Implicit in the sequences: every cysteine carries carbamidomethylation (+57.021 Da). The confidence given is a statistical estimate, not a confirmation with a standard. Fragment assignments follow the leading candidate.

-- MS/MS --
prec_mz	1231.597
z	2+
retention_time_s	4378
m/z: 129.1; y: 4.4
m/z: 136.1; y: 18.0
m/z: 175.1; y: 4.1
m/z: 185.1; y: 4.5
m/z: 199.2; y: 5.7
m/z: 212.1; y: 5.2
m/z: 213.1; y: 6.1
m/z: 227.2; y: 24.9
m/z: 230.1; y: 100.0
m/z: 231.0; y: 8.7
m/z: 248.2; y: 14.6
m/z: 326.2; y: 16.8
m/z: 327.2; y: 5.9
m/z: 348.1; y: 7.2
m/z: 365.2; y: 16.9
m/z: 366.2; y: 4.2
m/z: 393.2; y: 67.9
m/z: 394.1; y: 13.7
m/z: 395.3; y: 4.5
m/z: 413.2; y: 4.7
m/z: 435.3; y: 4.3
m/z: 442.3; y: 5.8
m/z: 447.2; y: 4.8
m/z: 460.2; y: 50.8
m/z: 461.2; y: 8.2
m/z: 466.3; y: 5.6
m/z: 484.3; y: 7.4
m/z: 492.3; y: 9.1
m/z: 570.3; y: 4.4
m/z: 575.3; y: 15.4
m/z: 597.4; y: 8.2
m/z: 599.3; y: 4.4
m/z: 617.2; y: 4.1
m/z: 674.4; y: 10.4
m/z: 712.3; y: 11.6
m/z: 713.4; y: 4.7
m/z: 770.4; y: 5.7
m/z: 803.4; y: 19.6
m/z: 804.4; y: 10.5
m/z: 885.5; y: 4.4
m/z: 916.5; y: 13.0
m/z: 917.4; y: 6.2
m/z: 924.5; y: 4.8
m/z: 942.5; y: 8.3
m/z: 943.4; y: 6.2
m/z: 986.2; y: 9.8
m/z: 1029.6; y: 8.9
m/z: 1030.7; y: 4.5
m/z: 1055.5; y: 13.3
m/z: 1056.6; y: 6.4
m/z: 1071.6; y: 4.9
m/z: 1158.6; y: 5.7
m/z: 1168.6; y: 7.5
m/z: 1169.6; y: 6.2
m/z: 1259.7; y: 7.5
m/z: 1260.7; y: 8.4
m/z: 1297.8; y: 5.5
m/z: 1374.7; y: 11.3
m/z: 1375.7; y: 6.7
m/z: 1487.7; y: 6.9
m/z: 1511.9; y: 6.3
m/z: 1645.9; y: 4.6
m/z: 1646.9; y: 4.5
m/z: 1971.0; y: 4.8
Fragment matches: {"230.1": "b2+", "393.2": "b3+", "460.2": "y4+", "803.4": "y7+", "136.1": "Y immonium", "365.2": "a3+", "575.3": "y5+", "248.2": "y2+", "394.1": "b3+ 13C", "916.5": "y8+", "1374.7": "y12+", "804.4": "y7+ 13C", "674.4": "y6+", "986.2": "y18++", "492.3": "b4+", "1029.6": "y9+", "461.2": "y4+ 13C", "1259.7": "y11+", "1487.7": "y13+", "1375.7": "y12+ 13C", "917.4": "y8+ 13C", "213.1": "b2-NH3+", "442.3": "y4-H2O+", "1158.6": "y10+", "212.1": "b2-H2O+", "1071.6": "b10-NH3+", "1971.0": "y18+", "1645.9": "y15+", "1030.7": "y9+ 13C", "1646.9": "y15+ 13C", "129.1": "y1-H2O+"}
Candidate: DNYVPEVSALDTELIEVDPDTK
Probability correct: 99%
Molecular formula: C107H168N24O42; Intensity explained: 67%; Cleavages seen: 15 of 21; Organism: Exaiptasia diaphana; Order not fixed by the main ion series: D1-N2, P5-V7, S8-A9, P19-D20, T21-K22

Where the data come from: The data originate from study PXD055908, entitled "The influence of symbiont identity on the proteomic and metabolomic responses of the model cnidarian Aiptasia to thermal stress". Sample from Exaiptasia diaphana. Digestion of the proteins employed trypsin. The instrument in this experiment was Orbitrap Fusion Lumos; ions were fragmented by HCD. The fragment scans are low resolution (about ±0.5 m/z).